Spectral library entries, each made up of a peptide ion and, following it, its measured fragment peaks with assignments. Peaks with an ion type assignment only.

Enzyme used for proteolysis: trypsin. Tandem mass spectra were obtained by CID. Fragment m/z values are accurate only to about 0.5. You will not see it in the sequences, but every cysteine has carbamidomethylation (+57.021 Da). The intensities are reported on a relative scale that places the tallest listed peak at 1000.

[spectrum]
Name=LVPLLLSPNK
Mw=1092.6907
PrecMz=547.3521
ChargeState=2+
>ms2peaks
(213.14,49) <b2>; (261.17,67) <y2>;
(441.34,1000) <y8++>; (445.24,149) <y4>;
(538.05,385) <p-H2O++>; (649.35,263) <b6>;
(736.37,81) <b7>; (881.57,254) <y8>;
(882.54,95) <y8 isotope>
Match probability: 0.98